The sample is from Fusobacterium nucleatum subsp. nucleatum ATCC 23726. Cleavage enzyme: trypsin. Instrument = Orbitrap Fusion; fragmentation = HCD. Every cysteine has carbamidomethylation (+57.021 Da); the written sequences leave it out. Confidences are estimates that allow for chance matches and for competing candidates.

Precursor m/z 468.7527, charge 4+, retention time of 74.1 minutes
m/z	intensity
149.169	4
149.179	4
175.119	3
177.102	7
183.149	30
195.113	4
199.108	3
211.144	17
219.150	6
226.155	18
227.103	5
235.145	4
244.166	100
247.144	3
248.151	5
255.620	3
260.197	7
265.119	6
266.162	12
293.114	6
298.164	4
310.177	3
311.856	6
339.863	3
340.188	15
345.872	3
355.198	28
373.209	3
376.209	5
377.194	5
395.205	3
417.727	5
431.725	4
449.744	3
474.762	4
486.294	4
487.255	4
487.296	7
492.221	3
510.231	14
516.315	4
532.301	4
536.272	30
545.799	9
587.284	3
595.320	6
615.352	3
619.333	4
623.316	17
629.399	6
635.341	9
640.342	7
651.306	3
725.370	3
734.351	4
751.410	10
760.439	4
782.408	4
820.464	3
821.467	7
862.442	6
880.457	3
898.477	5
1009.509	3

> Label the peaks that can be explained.
244.166: y2 +PK, 373.209: y3 +E, 536.272: y4 +Y, 635.341: y5 +V, 782.408: y6 +F, 266.162: b2 +HK, 395.205: b3 +E, 510.231: b4 +D, 255.620: b4++, 623.316: b5 +I, 751.410: b6 +K, 376.209: b6++, 545.799: b9++ +PLE, 619.333: b10++ +F, 226.155: y2-H2O, 355.198: y3-H2O, 248.151: b2-H2O, 377.194: b3-H2O, 492.221: b4-H2O, 595.320: a5, 183.149: int PL-CO, 199.108: int EP-CO, 211.144: int PL, 219.150: int FV-CO, 227.103: int EP, 247.144: int FV, 265.119: int YE-CO, 293.114: int YE, 340.188: int PLE, 487.255: int PLEF

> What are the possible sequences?
1. HKEDIKPLEFVYEPK (prob. 99%)

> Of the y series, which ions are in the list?
y2, y3, y4, y5 and y6.

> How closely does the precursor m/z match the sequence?
Against the calculated m/z of 468.7530, the error is -0.6 ppm.

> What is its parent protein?
Tyrosine phenol-lyase (tpl, Q8RHM6), residues 433 to 447.